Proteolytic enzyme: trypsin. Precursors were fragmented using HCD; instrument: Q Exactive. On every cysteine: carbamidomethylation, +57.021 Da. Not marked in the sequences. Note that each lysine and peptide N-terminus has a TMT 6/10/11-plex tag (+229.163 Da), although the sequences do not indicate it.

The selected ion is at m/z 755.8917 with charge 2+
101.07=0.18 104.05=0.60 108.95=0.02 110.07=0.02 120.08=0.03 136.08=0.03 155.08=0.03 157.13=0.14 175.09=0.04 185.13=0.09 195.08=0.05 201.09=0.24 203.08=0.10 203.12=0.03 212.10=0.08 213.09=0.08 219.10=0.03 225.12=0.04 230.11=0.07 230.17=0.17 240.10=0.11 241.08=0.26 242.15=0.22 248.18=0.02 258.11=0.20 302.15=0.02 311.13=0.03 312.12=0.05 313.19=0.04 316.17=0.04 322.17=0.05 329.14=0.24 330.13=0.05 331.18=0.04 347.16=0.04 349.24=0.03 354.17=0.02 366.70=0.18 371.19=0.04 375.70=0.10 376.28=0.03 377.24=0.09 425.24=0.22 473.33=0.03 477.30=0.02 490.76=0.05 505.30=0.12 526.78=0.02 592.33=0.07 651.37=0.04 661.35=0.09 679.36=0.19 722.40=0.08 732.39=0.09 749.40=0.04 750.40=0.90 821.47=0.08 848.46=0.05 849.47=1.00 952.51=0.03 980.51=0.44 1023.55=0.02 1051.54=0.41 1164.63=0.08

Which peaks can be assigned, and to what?
Imm-Q	101.07
Imm-M	104.05
Imm-F	120.08
internal-AL-CO	157.13
internal-MA-CO	175.09
internal-AL	185.13
y2-H2O	201.09
internal-MA	203.08
y2	219.10
internal-QE-CO	230.11
whole tag	230.17
internal-QE-H2O	240.10
internal-LQ	242.15
internal-QE	258.11
internal-AVM	302.15
internal-ALQ	313.19
internal-MAL	316.17
y3-H2O	329.14
y3-NH3	330.13
y3	347.16
a1	349.24
internal-LQE	371.19
b1	377.24
a2	477.30
b2	505.30
b3	592.33
a4	651.37
b4-H2O	661.35
b4	679.36
a5	722.40
b5-H2O	732.39
b5	750.40
a6	821.47
b6	849.47
a7	952.51
b7	980.51
a8	1023.55
b8	1051.54
b9	1164.63

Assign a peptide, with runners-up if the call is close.
FQSSAVMALQEA [confident]

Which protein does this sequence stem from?
Core Histone H2A/H2B/H3 domain-containing protein (A0A669BLF9), residues 114 to 125 (shared; other genes: 1).